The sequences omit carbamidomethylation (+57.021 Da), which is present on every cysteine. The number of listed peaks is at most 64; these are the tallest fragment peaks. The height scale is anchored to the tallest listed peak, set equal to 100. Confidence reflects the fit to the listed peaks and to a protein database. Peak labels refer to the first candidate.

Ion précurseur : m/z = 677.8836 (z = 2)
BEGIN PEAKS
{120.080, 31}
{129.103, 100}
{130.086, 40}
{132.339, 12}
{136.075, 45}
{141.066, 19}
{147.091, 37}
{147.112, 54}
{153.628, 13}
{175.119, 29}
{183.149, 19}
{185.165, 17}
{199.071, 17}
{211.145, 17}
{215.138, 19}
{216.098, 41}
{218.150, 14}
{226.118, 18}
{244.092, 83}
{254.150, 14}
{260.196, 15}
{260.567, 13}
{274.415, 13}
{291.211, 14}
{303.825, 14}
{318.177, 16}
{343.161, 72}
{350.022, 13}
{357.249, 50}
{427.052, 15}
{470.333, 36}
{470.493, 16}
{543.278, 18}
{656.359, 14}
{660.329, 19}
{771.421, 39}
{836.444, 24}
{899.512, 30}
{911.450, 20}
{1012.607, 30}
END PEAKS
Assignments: 147.112 = y1; 260.196 = y2; 357.249 = y3; 470.333 = y4; 771.421 = y7; 899.512 = y8; 1012.607 = y9; 244.092 = b2; 343.161 = b3; 129.103 = y1-H2O; 130.086 = y1-NH3; 216.098 = a2; 183.149 = internal LP-CO; 211.145 = internal LP
Plausible peptides:
- NEVLKGEDLPIK (near certain, 99%)
Modified residues: none
Elemental formula: C60H103N15O20
Monoisotopic mass: 1353.7504 Da
Error: +1.7 ppm
Bonds covered: 8 of 11
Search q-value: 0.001
Observed mass: 1353.753 Da
Residues whose order the peaks leave open: N1-E2, G6-D8

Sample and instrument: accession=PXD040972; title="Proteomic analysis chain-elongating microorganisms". A chain-elongating enrichment culture dominated by Clostridium kluyveri was grown in batch bioreactors with ethanol as the only substrate (or with added acetate or butyrate) to test whether the catabolic stoichiometry shifts, for example to direct ethanol-to-hexanoate conversion. Whole-cell shotgun proteomics compared biomass from the inoculum with samples taken at the start of later metabolic phases of the ethanol-only batch, each injected in technical replicate. The sample: organism: Clostridium kluyveri-dominated enrichment culture; material: cell pellet; medium: mineral medium. Enzyme: trypsin. The spectra come from Q Exactive, and fragmentation was by HCD.